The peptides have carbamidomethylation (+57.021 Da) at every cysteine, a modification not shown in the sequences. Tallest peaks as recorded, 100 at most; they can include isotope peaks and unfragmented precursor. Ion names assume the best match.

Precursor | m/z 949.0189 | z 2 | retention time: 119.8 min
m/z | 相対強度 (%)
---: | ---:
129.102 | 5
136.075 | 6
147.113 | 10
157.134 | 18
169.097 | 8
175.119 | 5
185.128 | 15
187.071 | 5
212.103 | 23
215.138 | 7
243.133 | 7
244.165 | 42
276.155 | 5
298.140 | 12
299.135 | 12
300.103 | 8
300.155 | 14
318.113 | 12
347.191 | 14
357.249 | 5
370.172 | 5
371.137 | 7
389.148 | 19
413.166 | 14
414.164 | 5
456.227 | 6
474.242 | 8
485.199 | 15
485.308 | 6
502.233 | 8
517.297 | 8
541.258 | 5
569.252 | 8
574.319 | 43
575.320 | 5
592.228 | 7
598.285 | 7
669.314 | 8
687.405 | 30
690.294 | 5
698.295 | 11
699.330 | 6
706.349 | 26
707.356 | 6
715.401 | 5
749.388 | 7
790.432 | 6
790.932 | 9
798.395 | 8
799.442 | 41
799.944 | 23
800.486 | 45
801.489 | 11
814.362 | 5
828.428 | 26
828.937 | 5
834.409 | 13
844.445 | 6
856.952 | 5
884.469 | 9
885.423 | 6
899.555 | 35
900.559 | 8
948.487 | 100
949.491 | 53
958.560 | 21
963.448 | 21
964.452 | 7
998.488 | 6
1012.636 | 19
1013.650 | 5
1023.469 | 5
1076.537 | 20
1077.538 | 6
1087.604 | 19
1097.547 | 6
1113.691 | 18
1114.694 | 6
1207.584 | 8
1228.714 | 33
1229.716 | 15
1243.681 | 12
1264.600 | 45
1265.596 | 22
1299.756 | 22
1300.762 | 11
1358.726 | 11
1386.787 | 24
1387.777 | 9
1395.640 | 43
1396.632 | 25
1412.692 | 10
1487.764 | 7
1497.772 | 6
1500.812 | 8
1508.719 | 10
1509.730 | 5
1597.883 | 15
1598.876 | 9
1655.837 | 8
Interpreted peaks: 147.113 is y1 +K, 276.155 is y2 +E, 347.191 is y3 +A, 517.297 is y5 +GI, 574.319 is y6 +G, 687.405 is y7 +L, 800.486 is y8 +L, 899.555 is y9 +V, 1012.636 is y10 +L, 1113.691 is y11 +T, 1228.714 is y12 +D, 1299.756 is y13 +A, 1386.787 is y14 +S, 1500.812 is y15 +N, 1597.883 is y16 +P, 799.442 is y16(2+), 856.952 is y17(2+) +D, 185.128 is b2 +AL, 300.155 is b3 +D, 598.285 is b6 +PNS, 669.314 is b7 +A, 998.488 is b10 +DTL, 1097.547 is b11 +V, 129.102 is y1-18, 790.432 is y16-18(2+), 790.932 is y16-17(2+), 157.134 is a2, 299.135 is int(PNS), 370.172 is int(PNSA), 414.164 is int(DPNS), 485.199 is int(PNSAD), 575.320 is y6+i, 799.944 is y16(2+)+i, 801.489 is y8+i, 900.559 is y9+i, 1114.694 is y11+i, 1229.716 is y12+i, 1300.762 is y13+i, 1598.876 is y16+i
Peptide candidates: {"ALDPNSADTLVLLGGIAEK": "confident"}
Molecular formula: C83H141N21O29
Intensity explained: 41%
Measured neutral mass: 1896.023 Da

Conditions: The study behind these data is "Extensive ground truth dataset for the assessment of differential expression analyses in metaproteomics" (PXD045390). Proteins were digested with trypsin. Instrument: Orbitrap Exploris 480, HCD.